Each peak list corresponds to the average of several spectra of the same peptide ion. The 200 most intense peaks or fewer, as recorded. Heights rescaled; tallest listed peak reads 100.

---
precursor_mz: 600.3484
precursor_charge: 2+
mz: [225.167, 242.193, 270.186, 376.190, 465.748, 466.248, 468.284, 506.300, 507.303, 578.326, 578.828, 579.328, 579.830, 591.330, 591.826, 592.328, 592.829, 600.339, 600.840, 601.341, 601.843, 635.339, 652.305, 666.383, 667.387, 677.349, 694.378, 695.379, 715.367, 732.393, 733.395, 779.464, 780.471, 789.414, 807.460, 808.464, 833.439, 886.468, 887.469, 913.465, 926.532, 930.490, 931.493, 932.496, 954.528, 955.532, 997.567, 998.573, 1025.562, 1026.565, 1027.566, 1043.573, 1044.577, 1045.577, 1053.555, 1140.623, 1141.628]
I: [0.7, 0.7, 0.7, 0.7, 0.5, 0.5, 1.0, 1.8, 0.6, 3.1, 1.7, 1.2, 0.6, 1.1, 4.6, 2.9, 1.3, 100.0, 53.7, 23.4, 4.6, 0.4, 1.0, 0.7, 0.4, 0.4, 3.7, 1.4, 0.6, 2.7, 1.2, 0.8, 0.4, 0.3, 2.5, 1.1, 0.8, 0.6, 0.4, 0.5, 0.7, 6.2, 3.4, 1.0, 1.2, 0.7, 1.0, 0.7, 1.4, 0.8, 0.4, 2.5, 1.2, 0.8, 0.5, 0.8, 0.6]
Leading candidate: RIPTPELFAR, probability 0.99
Elemental formula: C55H90N16O14
Calculated monoisotopic mass: 1198.6822 Da
Intensity explained: 95%
Backbone bonds with an ion: 9 of 9
Residues whose order the peaks leave open: none
Identified fragments: 506.300 = y4, 635.339 = y5 +E, 732.393 = y6 +P, 833.439 = y7 +T, 930.490 = y8 +P, 465.748 = y8++, 1043.573 = y9 +I, 270.186 = b2 +RI, 468.284 = b4 +PT, 694.378 = b6 +PE, 807.460 = b7 +L, 954.528 = b8 +F, 1025.562 = b9 +A, 376.190 = y3-NH3, 715.367 = y6-NH3, 913.465 = y8-NH3, 677.349 = b6-NH3, 242.193 = a2, 666.383 = a6, 779.464 = a7, 926.532 = a8, 997.567 = a9, 591.330 = precursor-H2O++, 591.826 = precursor-NH3++, 600.339 = precursor++, 466.248 = y8++ isotope, 507.303 = y4 isotope, 592.328 = precursor-NH3++ isotope, 592.829 = precursor-NH3++ 2nd isotope, 600.840 = precursor++ isotope, 601.341 = precursor++ 2nd isotope, 601.843 = precursor++ 3rd isotope, 667.387 = a6 isotope, 695.379 = b6 isotope, 733.395 = y6 isotope, 780.471 = a7 isotope, 808.464 = b7 isotope, 931.493 = y8 isotope, 932.496 = y8 2nd isotope, 955.532 = b8 isotope, 998.573 = a9 isotope, 1026.565 = b9 isotope, 1027.566 = b9 2nd isotope, 1044.577 = y9 isotope, 1045.577 = y9 2nd isotope

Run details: This sample is of Zea mays origin. MS2 fragmentation method: CID.